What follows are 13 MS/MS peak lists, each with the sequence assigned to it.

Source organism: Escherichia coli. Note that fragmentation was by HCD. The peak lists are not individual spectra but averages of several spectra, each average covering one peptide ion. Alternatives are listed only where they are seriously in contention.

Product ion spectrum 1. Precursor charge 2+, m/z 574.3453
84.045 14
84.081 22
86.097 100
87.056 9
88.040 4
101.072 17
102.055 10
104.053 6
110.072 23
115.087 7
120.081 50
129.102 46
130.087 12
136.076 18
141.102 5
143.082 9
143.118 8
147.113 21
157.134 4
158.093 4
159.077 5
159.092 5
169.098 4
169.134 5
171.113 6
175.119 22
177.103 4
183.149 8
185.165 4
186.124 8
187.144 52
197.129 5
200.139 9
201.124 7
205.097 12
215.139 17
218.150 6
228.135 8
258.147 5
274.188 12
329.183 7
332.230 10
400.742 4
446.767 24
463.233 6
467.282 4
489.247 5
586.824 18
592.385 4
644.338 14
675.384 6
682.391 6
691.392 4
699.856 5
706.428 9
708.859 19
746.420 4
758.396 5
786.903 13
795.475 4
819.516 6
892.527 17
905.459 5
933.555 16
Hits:
- AALPLN[+0.9840]HLVAK: 99%
Fragment ions: 84.081 (imm K-NH3) | 86.097 (imm L/I) | 110.072 (imm H) | 115.087 (a2) | 129.102 (y1-H2O) | 130.087 (y1-NH3) | 143.082 (b2) | 147.113 (y1) | 200.139 (y2-H2O) | 201.124 (y2-NH3) | 218.150 (y2) | 446.767 (y8^2+) | 463.233 (int. PLN[+0.9840]H) | 675.384 (int. PLN[+0.9840]HLV) | 682.391 (y6) | 795.475 (y7) | 892.527 (y8)

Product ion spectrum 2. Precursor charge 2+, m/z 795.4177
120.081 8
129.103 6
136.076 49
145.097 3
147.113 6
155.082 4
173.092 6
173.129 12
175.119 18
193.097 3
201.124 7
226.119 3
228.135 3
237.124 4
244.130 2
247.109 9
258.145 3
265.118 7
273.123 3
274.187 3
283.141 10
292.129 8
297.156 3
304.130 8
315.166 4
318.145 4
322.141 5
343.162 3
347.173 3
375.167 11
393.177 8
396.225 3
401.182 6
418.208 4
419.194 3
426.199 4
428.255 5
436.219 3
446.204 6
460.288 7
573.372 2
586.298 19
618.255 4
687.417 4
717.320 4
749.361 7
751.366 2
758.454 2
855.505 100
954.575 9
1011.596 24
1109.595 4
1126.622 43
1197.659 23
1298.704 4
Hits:
- AGYTAN[+0.9840]GVPANISVVR: 99%
Fragment ions: 136.076 (imm Y) | 145.097 (int. TA-CO) | 155.082 (int. TA-H2O) | 173.092 (int. TA) | 173.129 (int. IS-CO) | 175.119 (y1) | 201.124 (int. IS) | 228.135 (int. NI) | 237.124 (int. YT-CO) | 247.109 (int. YT-H2O) | 265.118 (int. YT) | 274.187 (y2) | 283.141 (int. PAN) | 292.129 (b3) | 297.156 (int. NIS-H2O) | 304.130 (int. GYT-H2O) | 315.166 (int. NIS) | 322.141 (int. GYT) | 343.162 (int. AN[+0.9840]GV) | 375.167 (b4-H2O) | 393.177 (b4) | 396.225 (int. PANI) | 428.255 (y8^2+) | 446.204 (b5-H2O) | 460.288 (y4) | 573.372 (y5) | 618.255 (b7-H2O) | 687.417 (y6) | 717.320 (b8-H2O) | 758.454 (y7) | 855.505 (y8) | 954.575 (y9) | 1011.596 (y10) | 1109.595 (y11-NH3) | 1126.622 (y11) | 1197.659 (y12) | 1298.704 (y13)

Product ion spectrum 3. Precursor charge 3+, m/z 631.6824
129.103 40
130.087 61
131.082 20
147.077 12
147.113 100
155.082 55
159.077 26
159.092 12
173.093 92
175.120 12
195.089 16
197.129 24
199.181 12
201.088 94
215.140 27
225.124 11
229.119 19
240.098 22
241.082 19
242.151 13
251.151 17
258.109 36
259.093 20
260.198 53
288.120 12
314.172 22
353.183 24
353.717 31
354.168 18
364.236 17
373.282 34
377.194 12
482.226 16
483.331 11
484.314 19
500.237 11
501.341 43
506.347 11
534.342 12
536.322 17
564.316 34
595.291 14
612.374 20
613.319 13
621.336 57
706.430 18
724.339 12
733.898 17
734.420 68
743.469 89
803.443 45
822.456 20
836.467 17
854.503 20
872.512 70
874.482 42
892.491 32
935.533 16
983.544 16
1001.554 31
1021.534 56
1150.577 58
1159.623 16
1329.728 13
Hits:
- AEILHGISAEELEQLIK: 99%
Fragment ions: 129.103 (y1-H2O) | 130.087 (y1-NH3) | 131.082 (int. SA-CO) | 147.113 (y1) | 159.077 (int. SA) | 173.093 (a2) | 195.089 (int. HG) | 201.088 (b2) | 240.098 (int. EQ-H2O) | 241.082 (int. EE-H2O) | 242.151 (int. QL) | 251.151 (int. LH) | 258.109 (int. EQ) | 259.093 (int. EE) | 260.198 (y2) | 288.120 (int. SAE) | 314.172 (b3) | 364.236 (int. ILH) | 373.282 (y3) | 483.331 (y4-H2O) | 484.314 (y4-NH3) | 500.237 (int. ELEQ) | 501.341 (y4) | 536.322 (a5) | 564.316 (b5) | 612.374 (y5-H2O) | 621.336 (b6) | 706.430 (a7) | 733.898 (y13^2+) | 734.420 (b7) | 743.469 (y6) | 803.443 (b8-H2O) | 854.503 (y7-H2O) | 872.512 (y7) | 874.482 (b9-H2O) | 892.491 (b9) | 983.544 (y8-H2O) | 1001.554 (y8) | 1021.534 (b10) | 1150.577 (b11) | 1159.623 (y10) | 1329.728 (y12)

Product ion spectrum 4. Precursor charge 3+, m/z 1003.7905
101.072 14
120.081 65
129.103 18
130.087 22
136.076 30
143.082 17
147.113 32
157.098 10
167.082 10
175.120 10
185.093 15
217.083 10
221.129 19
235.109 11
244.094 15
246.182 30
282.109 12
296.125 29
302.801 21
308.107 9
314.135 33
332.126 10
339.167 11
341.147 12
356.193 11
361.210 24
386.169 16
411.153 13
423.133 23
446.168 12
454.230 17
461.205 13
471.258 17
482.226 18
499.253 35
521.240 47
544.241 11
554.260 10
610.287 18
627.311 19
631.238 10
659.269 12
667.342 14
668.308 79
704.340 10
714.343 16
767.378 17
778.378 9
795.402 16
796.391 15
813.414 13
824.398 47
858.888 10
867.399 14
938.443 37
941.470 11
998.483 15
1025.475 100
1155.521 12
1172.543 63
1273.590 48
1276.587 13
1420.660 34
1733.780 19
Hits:
- AAENLQSVQGYDPSEFTFSNGVFC[+57.0215]DVK: 99%
Fragment ions: 101.072 (imm Q) | 120.081 (imm F) | 129.103 (y1-H2O) | 130.087 (y1-NH3) | 136.076 (imm Y) | 143.082 (b2) | 147.113 (y1) | 157.098 (int. GV) | 167.082 (int. PS-H2O) | 185.093 (int. PS) | 217.083 (int. SE) | 235.109 (int. FS) | 244.094 (int. EN) | 246.182 (y2) | 296.125 (int. PSE-H2O) | 308.107 (int. FC[+57.0215]) | 314.135 (int. PSE) | 356.193 (int. NLQ) | 361.210 (y3) | 386.169 (b4) | 423.133 (int. FC[+57.0215]D) | 461.205 (int. PSEF) | 471.258 (a5) | 482.226 (b5-NH3) | 499.253 (b5) | 521.240 (y4) | 610.287 (b6-NH3) | 627.311 (b6) | 668.308 (y5) | 714.343 (b7) | 767.378 (y6) | 795.402 (b8-H2O) | 796.391 (b8-NH3) | 813.414 (b8) | 824.398 (y7) | 858.888 (y15-NH3^2+) | 867.399 (y15^2+) | 938.443 (y8) | 941.470 (b9) | 1025.475 (y9) | 1155.521 (y10-NH3) | 1172.543 (y10) | 1273.590 (y11) | 1276.587 (b12) | 1420.660 (y12) | 1733.780 (y15)

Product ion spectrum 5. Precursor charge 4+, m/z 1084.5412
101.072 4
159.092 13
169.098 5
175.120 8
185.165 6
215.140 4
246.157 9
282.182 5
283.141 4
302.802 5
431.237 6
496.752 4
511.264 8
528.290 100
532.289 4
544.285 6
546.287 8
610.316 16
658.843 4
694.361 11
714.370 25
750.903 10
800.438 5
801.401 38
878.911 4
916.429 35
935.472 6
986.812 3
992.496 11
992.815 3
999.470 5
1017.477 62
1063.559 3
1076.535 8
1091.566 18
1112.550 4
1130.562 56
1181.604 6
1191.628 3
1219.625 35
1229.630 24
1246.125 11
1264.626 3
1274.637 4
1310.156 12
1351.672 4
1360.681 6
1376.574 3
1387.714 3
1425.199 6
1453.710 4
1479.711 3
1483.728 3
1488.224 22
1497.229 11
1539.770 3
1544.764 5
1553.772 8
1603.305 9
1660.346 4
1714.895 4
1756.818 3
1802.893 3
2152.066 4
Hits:
- AGSATRPFFGVQPALVDNEGHPLEGATEGSLVITDSWPGQAR: 99%
Fragment ions: 101.072 (a2) | 159.092 (imm W) | 169.098 (int. PA) | 175.120 (y1) | 215.140 (int. IT) | 246.157 (y2) | 282.182 (int. PAL) | 283.141 (int. PGQ) | 431.237 (y4) | 496.752 (b10^2+) | 511.264 (y5-NH3) | 528.290 (y5) | 544.285 (b6) | 546.287 (b11^2+) | 610.316 (b12^2+) | 658.843 (b13^2+) | 694.361 (b14^2+) | 714.370 (y6) | 750.903 (b15^2+) | 800.438 (b16^2+) | 801.401 (y7) | 916.429 (y8) | 935.472 (b9) | 992.496 (b10) | 999.470 (y9-H2O) | 1017.477 (y9) | 1063.559 (a11) | 1076.535 (b21^2+) | 1091.566 (b11) | 1112.550 (y10-H2O) | 1130.562 (y10) | 1181.604 (b23^2+) | 1191.628 (a12) | 1219.625 (b12) | 1229.630 (y11) | 1246.125 (b24^2+) | 1264.626 (y36^3+) | 1274.637 (b25^2+) | 1310.156 (b26^2+) | 1351.672 (b27-H2O^2+) | 1360.681 (b27^2+) | 1387.714 (b14) | 1425.199 (b28^2+) | 1453.710 (b29^2+) | 1488.224 (b30-H2O^2+) | 1497.229 (b30^2+) | 1544.764 (b31-H2O^2+) | 1553.772 (b31^2+) | 1603.305 (b32^2+) | 1714.895 (b17) | 1802.893 (b36-NH3^2+) | 2152.066 (b21)

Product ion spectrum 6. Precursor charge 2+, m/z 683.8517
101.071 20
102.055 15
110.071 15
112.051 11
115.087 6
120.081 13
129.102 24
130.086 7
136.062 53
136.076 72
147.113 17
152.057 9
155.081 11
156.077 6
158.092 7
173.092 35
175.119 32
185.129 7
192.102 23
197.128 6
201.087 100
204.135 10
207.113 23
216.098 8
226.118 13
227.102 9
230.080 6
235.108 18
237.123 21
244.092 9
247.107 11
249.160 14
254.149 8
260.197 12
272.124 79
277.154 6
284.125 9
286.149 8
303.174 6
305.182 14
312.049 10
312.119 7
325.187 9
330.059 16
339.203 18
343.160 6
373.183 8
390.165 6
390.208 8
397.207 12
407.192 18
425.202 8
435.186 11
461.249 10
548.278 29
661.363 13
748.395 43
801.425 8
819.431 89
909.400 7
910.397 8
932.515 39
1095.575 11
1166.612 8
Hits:
- AEAYIASLSASQR: 99%
Fragment ions: 101.071 (imm Q) | 102.055 (imm E) | 136.076 (imm Y) | 158.092 (y1-NH3) | 173.092 (a2) | 175.119 (y1) | 185.129 (int. IA) | 201.087 (b2) | 207.113 (int. AY-CO) | 216.098 (int. SQ) | 235.108 (int. AY) | 249.160 (int. YI-CO) | 272.124 (b3) | 277.154 (int. YI) | 286.149 (y2-NH3) | 303.174 (y2) | 373.183 (y3-NH3) | 390.208 (y3) | 407.192 (a4) | 435.186 (b4) | 461.249 (y4) | 548.278 (b5) | 661.363 (y6) | 748.395 (y7) | 819.431 (b8) | 932.515 (y9) | 1095.575 (y10) | 1166.612 (y11)

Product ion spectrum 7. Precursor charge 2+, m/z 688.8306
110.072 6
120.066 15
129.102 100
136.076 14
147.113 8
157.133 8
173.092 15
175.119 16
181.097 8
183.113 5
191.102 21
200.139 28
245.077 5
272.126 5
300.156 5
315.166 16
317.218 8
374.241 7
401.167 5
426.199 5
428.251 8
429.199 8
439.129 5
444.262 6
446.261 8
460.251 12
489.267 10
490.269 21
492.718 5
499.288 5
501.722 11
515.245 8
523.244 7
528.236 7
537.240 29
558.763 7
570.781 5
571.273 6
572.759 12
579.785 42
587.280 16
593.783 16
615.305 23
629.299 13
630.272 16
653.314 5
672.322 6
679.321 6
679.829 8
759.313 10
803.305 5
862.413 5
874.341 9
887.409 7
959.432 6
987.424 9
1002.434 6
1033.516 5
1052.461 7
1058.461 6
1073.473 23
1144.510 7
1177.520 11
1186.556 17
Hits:
- AKDEADEKDAIAT: 99%
Fragment ions: 120.066 (y1) | 173.092 (y2-H2O) | 183.113 (b2-NH3) | 191.102 (y2) | 200.139 (b2) | 245.077 (int. DE) | 300.156 (int. DAI) | 315.166 (b3) | 426.199 (b4-H2O) | 428.251 (int. KDAI) | 492.718 (b9-H2O^2+) | 501.722 (b9^2+) | 515.245 (b5) | 528.236 (b10-H2O^2+) | 537.240 (b10^2+) | 593.783 (b11^2+) | 629.299 (b12^2+) | 630.272 (b6) | 653.314 (y12^2+) | 679.829 (prec-H2O^2+) | 759.313 (b7) | 862.413 (y8) | 887.409 (b8) | 1002.434 (b9) | 1073.473 (b10) | 1177.520 (y11) | 1186.556 (b11)

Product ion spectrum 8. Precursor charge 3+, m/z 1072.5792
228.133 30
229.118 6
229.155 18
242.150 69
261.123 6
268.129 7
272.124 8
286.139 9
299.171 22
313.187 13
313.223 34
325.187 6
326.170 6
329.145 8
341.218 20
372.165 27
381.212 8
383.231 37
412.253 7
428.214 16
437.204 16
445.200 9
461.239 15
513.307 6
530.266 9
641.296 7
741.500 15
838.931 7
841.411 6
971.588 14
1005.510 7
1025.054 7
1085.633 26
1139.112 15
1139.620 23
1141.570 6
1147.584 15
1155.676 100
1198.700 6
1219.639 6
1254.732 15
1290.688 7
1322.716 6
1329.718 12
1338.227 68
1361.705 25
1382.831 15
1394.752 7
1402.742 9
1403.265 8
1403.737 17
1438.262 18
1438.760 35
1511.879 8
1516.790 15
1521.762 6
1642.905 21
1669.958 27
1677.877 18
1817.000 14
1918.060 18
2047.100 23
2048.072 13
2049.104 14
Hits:
- AIGVAEPTSIMVETFGTEKVPSEQLTLLVR: 90%
Fragment ions: 228.133 (int. GVA) | 229.118 (int. VE) | 242.150 (b3) | 268.129 (int. PTS-H2O) | 286.139 (int. PTS) | 313.223 (a4) | 341.218 (b4) | 412.253 (b5) | 530.266 (int. PTSIM) | 971.588 (y8) | 1139.112 (y20^2+) | 1139.620 (y20^2+ 13C) | 1155.676 (y10) | 1254.732 (y11) | 1329.718 (y24-NH3^2+) | 1338.227 (y24^2+) | 1382.831 (y12) | 1402.742 (y25^2+) | 1403.265 (y25^2+ 13C) | 1438.262 (y26^2+) | 1438.760 (y26^2+ 13C) | 1511.879 (y13) | 1669.958 (y15) | 1817.000 (y16) | 1918.060 (y17) | 2047.100 (y18) | 2048.072 (y18 13C) | 2049.104 (y18 13C2)

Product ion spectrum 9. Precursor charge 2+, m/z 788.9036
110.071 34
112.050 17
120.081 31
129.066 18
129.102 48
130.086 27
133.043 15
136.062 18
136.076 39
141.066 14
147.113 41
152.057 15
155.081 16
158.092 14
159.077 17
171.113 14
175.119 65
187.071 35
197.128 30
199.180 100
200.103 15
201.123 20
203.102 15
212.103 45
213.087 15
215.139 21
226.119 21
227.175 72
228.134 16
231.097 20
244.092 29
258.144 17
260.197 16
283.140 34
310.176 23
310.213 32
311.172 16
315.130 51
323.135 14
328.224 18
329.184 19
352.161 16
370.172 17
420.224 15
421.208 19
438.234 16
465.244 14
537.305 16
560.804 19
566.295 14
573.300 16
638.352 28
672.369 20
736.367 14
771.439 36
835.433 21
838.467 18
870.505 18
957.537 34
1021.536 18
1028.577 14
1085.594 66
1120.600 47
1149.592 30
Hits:
- ADQLGASVVVSM[+15.9949]VER: 99%
Fragment ions: 158.092 (y1-NH3) | 159.077 (a2) | 175.119 (y1) | 187.071 (b2) | 315.130 (b3) | 566.295 (y11-H2O^2+) | 573.300 (y5-CH4SO) | 672.369 (y6-CH4SO) | 736.367 (y6) | 771.439 (y7-CH4SO) | 835.433 (y7) | 870.505 (y8-CH4SO) | 957.537 (y9-CH4SO) | 1021.536 (y9) | 1028.577 (y10-CH4SO) | 1085.594 (y11-CH4SO) | 1149.592 (y11)

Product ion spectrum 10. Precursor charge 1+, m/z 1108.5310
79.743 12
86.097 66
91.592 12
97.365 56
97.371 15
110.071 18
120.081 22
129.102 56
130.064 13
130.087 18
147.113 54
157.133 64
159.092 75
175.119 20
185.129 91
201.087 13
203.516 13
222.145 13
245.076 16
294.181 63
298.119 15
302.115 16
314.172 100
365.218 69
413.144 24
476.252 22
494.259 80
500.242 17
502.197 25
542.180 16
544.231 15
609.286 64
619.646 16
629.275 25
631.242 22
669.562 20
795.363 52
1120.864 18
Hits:
- AIEWDEAFK: 99%
Fragment ions: 86.097 (imm L/I) | 120.081 (imm F) | 129.102 (y1-H2O) | 147.113 (y1) | 157.133 (a2) | 159.092 (imm W) | 185.129 (b2) | 201.087 (int. EA) | 245.076 (int. DE) | 294.181 (y2) | 302.115 (int. WD) | 314.172 (b3) | 365.218 (y3) | 476.252 (y4-H2O) | 494.259 (y4) | 500.242 (b4) | 502.197 (int. WDEA) | 544.231 (int. IEWD) | 609.286 (y5) | 795.363 (y6)

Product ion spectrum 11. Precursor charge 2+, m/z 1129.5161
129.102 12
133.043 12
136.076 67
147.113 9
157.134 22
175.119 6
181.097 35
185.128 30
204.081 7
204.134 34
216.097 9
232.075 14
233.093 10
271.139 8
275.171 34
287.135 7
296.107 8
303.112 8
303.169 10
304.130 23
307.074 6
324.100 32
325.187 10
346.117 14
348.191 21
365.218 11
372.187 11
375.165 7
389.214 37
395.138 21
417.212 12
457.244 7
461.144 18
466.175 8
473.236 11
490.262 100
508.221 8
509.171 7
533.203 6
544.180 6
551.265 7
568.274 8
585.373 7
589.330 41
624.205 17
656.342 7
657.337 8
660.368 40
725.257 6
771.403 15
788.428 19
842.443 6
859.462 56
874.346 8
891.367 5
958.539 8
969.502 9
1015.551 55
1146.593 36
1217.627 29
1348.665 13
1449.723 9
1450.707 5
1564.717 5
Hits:
- AIYC[+57.0215]AN[+0.9840]DTMAMGVAQAVTNAGK: 99%
Fragment ions: 129.102 (y1-H2O) | 133.043 (imm C(cam)) | 136.076 (imm Y) | 147.113 (y1) | 157.134 (a2) | 185.128 (b2) | 204.081 (int. C[+57.0215]A-CO) | 204.134 (y2) | 216.097 (int. TN) | 232.075 (int. C[+57.0215]A) | 233.093 (int. TM) | 271.139 (int. AQA) | 275.171 (y3) | 287.135 (int. TNA) | 296.107 (int. YC[+57.0215]-CO) | 304.130 (int. TMA) | 324.100 (int. YC[+57.0215]) | 348.191 (b3) | 372.187 (y4-NH3) | 389.214 (y4) | 395.138 (int. YC[+57.0215]A) | 473.236 (y5-NH3) | 490.262 (y5) | 508.221 (b4) | 589.330 (y6) | 660.368 (y7) | 771.403 (y8-NH3) | 788.428 (y8) | 842.443 (y9-NH3) | 859.462 (y9) | 958.539 (y10) | 1015.551 (y11) | 1146.593 (y12) | 1217.627 (y13) | 1348.665 (y14) | 1449.723 (y15) | 1450.707 (y15 13C)

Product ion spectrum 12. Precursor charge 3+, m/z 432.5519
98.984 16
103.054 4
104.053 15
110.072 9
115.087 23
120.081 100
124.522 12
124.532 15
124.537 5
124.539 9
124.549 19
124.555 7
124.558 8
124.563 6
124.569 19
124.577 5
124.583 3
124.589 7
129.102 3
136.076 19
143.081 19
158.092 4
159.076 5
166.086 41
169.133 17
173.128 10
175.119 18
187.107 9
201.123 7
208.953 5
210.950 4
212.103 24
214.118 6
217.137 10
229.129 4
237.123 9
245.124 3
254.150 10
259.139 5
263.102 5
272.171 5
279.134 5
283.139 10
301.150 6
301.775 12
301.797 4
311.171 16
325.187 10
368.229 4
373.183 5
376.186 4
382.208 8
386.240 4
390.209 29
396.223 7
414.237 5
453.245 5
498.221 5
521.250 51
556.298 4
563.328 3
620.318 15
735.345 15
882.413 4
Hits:
- AAASLFDVMNTR: 99%
Fragment ions: 104.053 (imm M) | 115.087 (a2) | 120.081 (imm F) | 143.081 (b2) | 158.092 (y1-NH3) | 159.076 (int. AS) | 173.128 (int. SL-CO) | 175.119 (y1) | 201.123 (int. SL) | 214.118 (b3) | 259.139 (y2-NH3) | 263.102 (int. FD) | 283.139 (b4-H2O) | 301.150 (b4) | 373.183 (y3-NH3) | 376.186 (int. LFD) | 386.240 (a5) | 390.209 (y3) | 396.223 (b5-H2O) | 414.237 (b5) | 521.250 (y4) | 620.318 (y5) | 735.345 (y6) | 882.413 (y7)

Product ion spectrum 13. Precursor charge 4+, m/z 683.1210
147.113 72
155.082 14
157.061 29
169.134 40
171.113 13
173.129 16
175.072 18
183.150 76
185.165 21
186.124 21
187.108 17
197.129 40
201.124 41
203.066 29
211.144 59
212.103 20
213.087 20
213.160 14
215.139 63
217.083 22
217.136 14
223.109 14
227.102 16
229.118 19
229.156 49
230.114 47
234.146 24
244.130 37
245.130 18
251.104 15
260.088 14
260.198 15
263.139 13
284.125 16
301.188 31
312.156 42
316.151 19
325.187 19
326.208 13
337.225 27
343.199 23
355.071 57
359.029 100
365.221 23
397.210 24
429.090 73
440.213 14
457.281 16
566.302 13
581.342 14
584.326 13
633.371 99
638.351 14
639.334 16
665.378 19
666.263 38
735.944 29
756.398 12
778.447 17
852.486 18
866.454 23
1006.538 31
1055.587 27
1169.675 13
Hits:
- AAQPQVDEGLSYPLLQQLLVQHPGK: 90%
Fragment ions: 147.113 (y1) | 186.124 (y2-H2O) | 187.108 (y2-NH3) | 301.188 (y3) | 566.302 (y5) | 665.378 (y6) | 735.944 (y13^2+) | 778.447 (y7) | 852.486 (y15-NH3^2+)